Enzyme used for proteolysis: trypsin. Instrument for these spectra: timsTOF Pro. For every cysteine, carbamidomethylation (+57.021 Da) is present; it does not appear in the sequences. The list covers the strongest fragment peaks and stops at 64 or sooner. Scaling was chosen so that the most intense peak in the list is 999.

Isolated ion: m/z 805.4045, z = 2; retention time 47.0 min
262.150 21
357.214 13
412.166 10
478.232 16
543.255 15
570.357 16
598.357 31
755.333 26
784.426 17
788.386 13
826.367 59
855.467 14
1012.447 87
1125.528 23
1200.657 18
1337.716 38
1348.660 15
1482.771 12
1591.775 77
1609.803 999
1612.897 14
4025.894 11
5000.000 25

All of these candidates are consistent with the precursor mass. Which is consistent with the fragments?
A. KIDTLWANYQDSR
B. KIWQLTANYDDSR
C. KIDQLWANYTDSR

Answer: C, KIDQLWANYTDSR.

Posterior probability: 0.99
Peak annotations: 262.15: y(2) +SR, 478.23: y(4) +TD, 755.33: y(6) +NY, 826.37: y(7) +A, 1012.45: y(8) +W, 1125.53: y(9) +L, 357.21: b(3) +KID, 598.36: b(5) +QL, 784.43: b(6) +W, 855.47: b(7) +A, 1348.66: b(11), 570.36: a(5), 1609.80: prec, 543.26: internal DQLW